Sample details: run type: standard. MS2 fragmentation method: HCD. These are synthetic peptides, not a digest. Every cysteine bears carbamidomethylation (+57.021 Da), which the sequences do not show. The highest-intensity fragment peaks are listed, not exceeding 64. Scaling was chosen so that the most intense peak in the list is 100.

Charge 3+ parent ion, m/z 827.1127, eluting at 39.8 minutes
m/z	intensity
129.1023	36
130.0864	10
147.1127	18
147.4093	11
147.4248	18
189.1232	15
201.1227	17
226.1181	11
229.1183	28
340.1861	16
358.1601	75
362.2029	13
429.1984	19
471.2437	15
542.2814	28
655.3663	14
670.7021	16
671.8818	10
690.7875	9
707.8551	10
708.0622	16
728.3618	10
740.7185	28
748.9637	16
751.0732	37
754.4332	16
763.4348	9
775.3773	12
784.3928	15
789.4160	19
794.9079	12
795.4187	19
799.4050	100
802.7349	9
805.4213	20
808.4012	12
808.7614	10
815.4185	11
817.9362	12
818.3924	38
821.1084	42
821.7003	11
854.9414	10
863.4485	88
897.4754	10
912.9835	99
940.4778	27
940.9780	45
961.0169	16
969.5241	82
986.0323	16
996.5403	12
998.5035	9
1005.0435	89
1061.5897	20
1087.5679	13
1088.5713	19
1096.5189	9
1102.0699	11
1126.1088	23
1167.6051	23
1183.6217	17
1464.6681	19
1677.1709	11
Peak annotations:
m/z 147.1127: y1
m/z 362.2029: y3
m/z 799.4050: y14(2+)
m/z 863.4485: y15(2+)
m/z 912.9835: y16(2+)
m/z 969.5241: y17(2+)
m/z 1005.0435: y18(2+)
m/z 1061.5897: y19(2+)
m/z 708.0622: y19(3+)
m/z 1126.1088: y20(2+)
m/z 751.0732: y20(3+)
m/z 1183.6217: y21(2+)
m/z 789.4160: y21(3+)
m/z 229.1183: b2
m/z 358.1601: b3
m/z 471.2437: b4
m/z 542.2814: b5
m/z 655.3663: b6
m/z 754.4332: b7
m/z 986.0323: b18(2+)
m/z 129.1023: y1-H2O
m/z 130.0864: y1-NH3
m/z 854.9414: y15-NH3(2+)
m/z 961.0169: y17-NH3(2+)
m/z 996.5403: y18-NH3(2+)
m/z 201.1227: a2
m/z 821.1084: precursor-H2O(3+)
m/z 429.1984: internal DELA
Proposed peptide: LDELALVKPRQSMTLSSTFTNK
Match probability: 0.99
Modifications: none
Monoisotopic mass: 2478.3152 Da
Mass error: +0.4 ppm
Bond coverage: 11 of 21
Order taken from the database: P9-T18, T20-N21